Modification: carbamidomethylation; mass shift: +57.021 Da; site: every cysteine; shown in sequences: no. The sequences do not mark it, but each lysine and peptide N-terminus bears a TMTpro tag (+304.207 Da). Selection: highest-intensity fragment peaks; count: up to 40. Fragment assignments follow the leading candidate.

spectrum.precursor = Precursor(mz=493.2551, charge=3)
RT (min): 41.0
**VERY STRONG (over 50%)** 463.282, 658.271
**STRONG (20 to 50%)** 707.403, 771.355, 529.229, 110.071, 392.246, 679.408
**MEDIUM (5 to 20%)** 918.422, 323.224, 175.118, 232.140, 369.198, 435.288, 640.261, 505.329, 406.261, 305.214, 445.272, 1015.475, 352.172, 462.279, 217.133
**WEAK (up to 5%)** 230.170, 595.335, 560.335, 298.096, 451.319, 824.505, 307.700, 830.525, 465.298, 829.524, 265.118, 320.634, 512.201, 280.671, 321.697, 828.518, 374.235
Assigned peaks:
175.118 → y1 +R
232.140 → y2 +G
369.198 → y3 +H
529.229 → y4 +C
265.118 → y4++
658.271 → y5 +E
771.355 → y6 +I
918.422 → y7 +F
1015.475 → y8 +P
392.246 → b1 +S
463.282 → b2 +A
560.335 → b3 +P
707.403 → b4 +F
352.172 → y3-NH3
512.201 → y4-NH3
640.261 → y5-H2O
320.634 → y5-H2O++
445.272 → b2-H2O
435.288 → a2
679.408 → a4
298.096 → int(CH)
110.071 → imm. H
305.214 → tag ion
Best candidate: SAPFIECHGR
Probability correct: 99%
Modified residues: only the fixed ones; Calculated monoisotopic mass: 1476.7468 Da; Precursor mass error: -2.3 ppm; Bonds covered: 9 of 9; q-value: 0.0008

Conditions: The sample was prepared from Homo sapiens. Protease used: trypsin. Instrument: Orbitrap Exploris 480, HCD.